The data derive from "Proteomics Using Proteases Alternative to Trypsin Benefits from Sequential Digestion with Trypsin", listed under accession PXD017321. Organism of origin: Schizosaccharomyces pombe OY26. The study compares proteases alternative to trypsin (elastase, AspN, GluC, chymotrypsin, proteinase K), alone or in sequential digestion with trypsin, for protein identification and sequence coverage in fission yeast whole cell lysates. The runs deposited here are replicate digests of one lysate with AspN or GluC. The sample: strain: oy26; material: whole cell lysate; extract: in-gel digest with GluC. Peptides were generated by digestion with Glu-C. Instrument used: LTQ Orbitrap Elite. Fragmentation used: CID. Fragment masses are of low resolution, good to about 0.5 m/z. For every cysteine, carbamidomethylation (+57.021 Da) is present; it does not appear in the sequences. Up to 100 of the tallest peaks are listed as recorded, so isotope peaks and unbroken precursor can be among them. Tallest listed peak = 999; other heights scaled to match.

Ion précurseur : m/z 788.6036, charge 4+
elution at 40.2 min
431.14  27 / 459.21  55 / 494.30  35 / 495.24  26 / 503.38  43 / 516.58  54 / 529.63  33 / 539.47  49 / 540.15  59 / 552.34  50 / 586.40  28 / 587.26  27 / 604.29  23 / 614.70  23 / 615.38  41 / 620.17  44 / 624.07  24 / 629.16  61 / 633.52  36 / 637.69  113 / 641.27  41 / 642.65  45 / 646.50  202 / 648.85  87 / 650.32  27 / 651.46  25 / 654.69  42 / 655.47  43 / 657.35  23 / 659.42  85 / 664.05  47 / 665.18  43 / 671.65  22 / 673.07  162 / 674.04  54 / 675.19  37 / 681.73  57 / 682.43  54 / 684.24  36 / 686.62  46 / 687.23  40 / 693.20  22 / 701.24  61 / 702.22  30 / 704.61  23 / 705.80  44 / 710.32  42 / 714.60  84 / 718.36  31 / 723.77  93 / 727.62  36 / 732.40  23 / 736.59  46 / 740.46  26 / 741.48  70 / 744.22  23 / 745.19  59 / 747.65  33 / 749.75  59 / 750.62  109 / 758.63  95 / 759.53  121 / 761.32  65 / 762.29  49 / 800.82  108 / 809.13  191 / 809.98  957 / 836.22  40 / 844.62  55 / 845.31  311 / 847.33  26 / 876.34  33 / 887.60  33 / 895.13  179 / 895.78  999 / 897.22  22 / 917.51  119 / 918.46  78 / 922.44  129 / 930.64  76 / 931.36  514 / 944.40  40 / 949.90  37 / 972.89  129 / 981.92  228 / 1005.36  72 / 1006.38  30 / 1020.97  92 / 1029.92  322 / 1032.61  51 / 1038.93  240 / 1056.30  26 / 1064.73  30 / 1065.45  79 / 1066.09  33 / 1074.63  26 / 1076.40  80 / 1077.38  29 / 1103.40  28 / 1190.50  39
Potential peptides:
#1 SAKGSSDENEANTATAPSSNEAN[Deamidated]GVDKKQNE (prob. 0.95)
Calculated mass: 3150.3821 Da
Cleavages seen: 9 of 30
Protein's organism: Schizosaccharomyces pombe
Measured neutral mass: 3150.385 Da
Residues the ladder does not order: S1-N9, A16-A22, G24-E31
What each peak is:
y5 or b13++: 646.50
b15-H2O++ or b15-NH3++: 723.77
y16++: 845.31
b9: 876.34
y17++: 895.78
y8: 917.51
y8 13C: 918.46
y18++: 931.36
y19++: 981.92
b10: 1005.36
b10 13C: 1006.38
y9: 1032.61
y20++: 1038.93
b11: 1076.40
b11 13C: 1077.38
b12: 1190.50